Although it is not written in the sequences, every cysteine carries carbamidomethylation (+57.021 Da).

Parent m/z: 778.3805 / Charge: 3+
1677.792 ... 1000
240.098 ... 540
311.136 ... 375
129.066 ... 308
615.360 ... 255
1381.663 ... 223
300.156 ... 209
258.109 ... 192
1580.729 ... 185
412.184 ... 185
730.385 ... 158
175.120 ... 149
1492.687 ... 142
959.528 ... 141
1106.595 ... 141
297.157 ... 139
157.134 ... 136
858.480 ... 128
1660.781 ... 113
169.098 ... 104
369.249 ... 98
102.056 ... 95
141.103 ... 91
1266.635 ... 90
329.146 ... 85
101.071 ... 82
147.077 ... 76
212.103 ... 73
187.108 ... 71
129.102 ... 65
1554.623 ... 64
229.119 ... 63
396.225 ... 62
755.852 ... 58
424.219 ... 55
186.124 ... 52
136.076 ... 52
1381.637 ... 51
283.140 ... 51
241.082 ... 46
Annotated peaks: 1677.79 = y14+ | 240.10 = b2-H2O+ | 311.14 = b3-H2O+ | 615.36 = y5+ | 1381.66 = y11+ | 300.16 = AID internal | 258.11 = b2+ | 412.18 = PAQD internal | 730.39 = y6+ | 175.12 = y1+ | 1492.69 = y12-NH3+ | 959.53 = y8+ | 1106.60 = y9+ | 297.16 = PAQ internal | 858.48 = y7+ | 1660.78 = y14-NH3+ | 169.10 = PA internal | 102.06 = a1+ | 141.10 = PA-CO internal | 1266.64 = y10+ | 329.15 = b3+ | 101.07 = imm Q | 229.12 = ID internal | 396.23 = VPAQ internal | 424.22 = b4-H2O+ | 241.08 = b2-NH3+
Proposed peptide: EQAIDVPAQDCFTKDNVQVR
How sure: firm, 99%
Modifications: only the fixed ones
Formula: C98H157N29O35S
Monoisotopic mass: 2332.1118 Da
Precursor error: +3.4 ppm
Bonds covered: 11 of 19
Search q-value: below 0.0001
Precursor neutral mass: 2332.120 Da
Residues whose order the peaks leave open: E1-Q2, I4-V6, P7-Q9, N16-V19

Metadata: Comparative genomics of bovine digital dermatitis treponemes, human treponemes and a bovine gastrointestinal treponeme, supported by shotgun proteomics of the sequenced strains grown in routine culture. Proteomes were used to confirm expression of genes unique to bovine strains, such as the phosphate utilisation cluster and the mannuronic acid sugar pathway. Experimental condition: material: cell pellet. Digestion enzyme: trypsin. Spectra were acquired on Q Exactive.